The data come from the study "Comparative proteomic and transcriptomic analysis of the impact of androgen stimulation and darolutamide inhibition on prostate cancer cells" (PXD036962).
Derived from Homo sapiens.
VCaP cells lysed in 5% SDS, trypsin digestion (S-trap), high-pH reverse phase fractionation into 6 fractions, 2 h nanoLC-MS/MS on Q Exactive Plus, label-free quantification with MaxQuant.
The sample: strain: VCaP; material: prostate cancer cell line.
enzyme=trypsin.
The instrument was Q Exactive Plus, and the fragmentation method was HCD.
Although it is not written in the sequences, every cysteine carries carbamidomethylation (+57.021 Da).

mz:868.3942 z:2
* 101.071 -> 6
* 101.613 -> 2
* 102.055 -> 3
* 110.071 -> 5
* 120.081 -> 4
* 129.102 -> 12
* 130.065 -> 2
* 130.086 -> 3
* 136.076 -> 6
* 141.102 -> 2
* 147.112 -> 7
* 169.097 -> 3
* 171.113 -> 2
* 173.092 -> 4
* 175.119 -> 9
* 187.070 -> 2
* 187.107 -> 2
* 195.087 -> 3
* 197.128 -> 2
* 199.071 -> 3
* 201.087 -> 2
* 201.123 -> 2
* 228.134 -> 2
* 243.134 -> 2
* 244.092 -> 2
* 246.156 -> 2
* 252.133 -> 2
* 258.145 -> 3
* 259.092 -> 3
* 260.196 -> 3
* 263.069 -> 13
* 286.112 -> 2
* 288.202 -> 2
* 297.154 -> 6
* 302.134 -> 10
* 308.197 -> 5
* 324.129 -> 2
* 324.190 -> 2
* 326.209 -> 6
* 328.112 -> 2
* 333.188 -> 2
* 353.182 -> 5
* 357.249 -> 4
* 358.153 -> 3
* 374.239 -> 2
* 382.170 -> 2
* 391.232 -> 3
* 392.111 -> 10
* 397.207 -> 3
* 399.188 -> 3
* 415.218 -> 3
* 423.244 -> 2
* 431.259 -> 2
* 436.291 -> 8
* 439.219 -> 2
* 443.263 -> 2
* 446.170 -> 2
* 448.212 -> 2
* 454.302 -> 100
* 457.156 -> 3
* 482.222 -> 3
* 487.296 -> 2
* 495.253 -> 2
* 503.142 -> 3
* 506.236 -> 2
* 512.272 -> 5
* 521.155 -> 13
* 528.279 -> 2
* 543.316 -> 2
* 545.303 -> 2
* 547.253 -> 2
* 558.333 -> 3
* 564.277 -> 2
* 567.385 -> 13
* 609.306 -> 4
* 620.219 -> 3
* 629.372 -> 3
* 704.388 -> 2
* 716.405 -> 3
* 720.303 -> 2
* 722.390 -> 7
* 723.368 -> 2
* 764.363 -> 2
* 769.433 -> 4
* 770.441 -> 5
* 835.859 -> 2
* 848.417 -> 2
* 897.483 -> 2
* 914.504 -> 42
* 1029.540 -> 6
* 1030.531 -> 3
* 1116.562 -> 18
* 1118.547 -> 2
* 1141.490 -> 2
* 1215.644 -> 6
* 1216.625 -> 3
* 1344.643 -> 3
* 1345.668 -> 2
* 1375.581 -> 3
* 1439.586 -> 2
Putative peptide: M[Oxidation]DEEVSDPTSAAAQLR (99%)
Mods: oxidation on M1
Monoisotopic mass: 1734.7730 Da
Share of listed intensity explained: 32%
Protein: UV-stimulated scaffold protein A (UVSSA, Q2YD98)
Protein's organism: Homo sapiens
Residues the ladder does not order: M1-D2, P8-T9, A13-Q14
Interpreted peaks: 101.071 immonium Q; 102.055 immonium E; 175.119 y1; 199.071 b2-CH4SO; 263.069 b2; 288.202 y2; 302.134 VSD internal; 328.112 b3-CH4SO; 392.111 b3; 399.188 VSDP internal; 457.156 b4-CH4SO; 487.296 y4; 503.142 b4-H2O; 521.155 b4; 558.333 y5; 620.219 b5; 629.372 y6; 716.405 y7; 897.483 y9-NH3; 914.504 y9; 1029.540 y10; 1116.562 y11